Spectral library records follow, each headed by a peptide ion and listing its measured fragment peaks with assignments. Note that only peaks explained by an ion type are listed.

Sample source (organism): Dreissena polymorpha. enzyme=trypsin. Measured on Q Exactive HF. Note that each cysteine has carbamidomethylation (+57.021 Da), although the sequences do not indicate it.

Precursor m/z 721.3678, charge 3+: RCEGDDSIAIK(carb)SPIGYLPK
157.134 | 13 (internal IA-CO);
173.129 | 5 (internal SI-CO);
183.149 | 18 (internal PI-CO);
185.092 | 5 (internal SP);
185.128 | 7 (internal IA);
201.123 | 2 (internal SI);
211.144 | 9 (internal PI);
226.155 | 12 (y2-H2O);
244.165 | 60 (y2);
249.160 | 2 (internal YL-CO);
259.140 | 6 (internal K(carb)S);
268.165 | 16 (internal PIG);
277.155 | 4 (internal YL);
285.192 | 8 (internal IK(carb));
298.176 | 5 (internal SPI);
334.177 | 6 (internal IGY);
355.195 | 8 (internal SPIG);
357.250 | 21 (y3);
372.223 | 4 (internal IK(carb)S);
394.239 | 16 (y7^2+);
401.645 | 7 (b7-H2O^2+);
410.650 | 10 (b7^2+);
431.227 | 21 (internal PIGY);
446.181 | 11 (b3);
458.185 | 8 (b8-H2O^2+);
467.191 | 4 (b8^2+);
502.708 | 8 (b9^2+);
520.315 | 3 (y4);
544.313 | 20 (internal PIGYL);
577.334 | 25 (y5);
618.230 | 22 (b5);
690.420 | 7 (y6);
716.227 | 5 (b6-NH3);
733.251 | 48 (b6);
787.470 | 57 (y7);
792.294 | 2 (a7);
802.278 | 41 (b7-H2O);
820.289 | 98 (b7);
874.502 | 75 (y8);
905.379 | 31 (a8);
915.364 | 5 (b8-H2O);
933.373 | 42 (b8);
976.413 | 33 (a9);
987.392 | 5 (b9-NH3);
1004.408 | 100 (b9);
1028.577 | 11 (y9-NH3);
1045.609 | 14 (y9);
1089.493 | 17 (a10);
1117.494 | 31 (b10);
1141.659 | 5 (y10-NH3);
1158.679 | 5 (y10);
1288.602 | 2 (b11)
Match probability: 90%